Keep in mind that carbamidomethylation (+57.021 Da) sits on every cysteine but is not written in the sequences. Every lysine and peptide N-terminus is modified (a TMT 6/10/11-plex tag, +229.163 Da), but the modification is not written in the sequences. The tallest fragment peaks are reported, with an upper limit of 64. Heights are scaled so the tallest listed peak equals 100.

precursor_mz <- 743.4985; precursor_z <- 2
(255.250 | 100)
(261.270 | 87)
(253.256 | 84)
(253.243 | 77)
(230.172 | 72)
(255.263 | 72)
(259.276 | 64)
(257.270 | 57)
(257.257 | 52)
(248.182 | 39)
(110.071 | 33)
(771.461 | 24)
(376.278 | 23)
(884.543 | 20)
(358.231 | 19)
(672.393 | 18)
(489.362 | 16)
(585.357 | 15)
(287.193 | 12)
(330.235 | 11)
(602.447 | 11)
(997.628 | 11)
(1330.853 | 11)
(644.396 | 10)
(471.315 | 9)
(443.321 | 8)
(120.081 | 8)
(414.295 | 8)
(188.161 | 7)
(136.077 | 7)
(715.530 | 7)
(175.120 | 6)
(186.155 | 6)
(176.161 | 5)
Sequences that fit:
1) GALNSVLLLK - very strong
Modified residues: only the fixed ones
Chemical formula: C63[13C]8H126N14[15N]2O17
Calculated mass: 1484.9696 Da
Error: +8.6 ppm
Share of listed intensity explained: 28%
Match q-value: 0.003
From protein: Serine racemase (MGAL_10B027762, A0A8B6DLN8)
Protein positions: 59-68
Precursor neutral mass: 1484.982 Da
Order not fixed by the main ion series: none
Identified fragments:
tag ion: 230.17
b1: 287.19
a2: 330.24
b2: 358.23
y1: 376.28
a3: 443.32
b3: 471.32
y2: 489.36
b4: 585.36
y3: 602.45
a5: 644.40
b5: 672.39
y4: 715.53
b6: 771.46
b7: 884.54
b8: 997.63

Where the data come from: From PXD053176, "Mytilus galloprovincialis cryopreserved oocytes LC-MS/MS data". Derived from Mytilus galloprovincialis. Conditions of this sample: material: oocytes; multiplexed conditions: seawater control, DMSO 1.5 M, ethylene glycol 1.5 M, each cryoprotectant with flash freezing or monitored slow freezing; fraction: 8. Protease for the digest: trypsin. Recorded on LTQ Orbitrap Elite.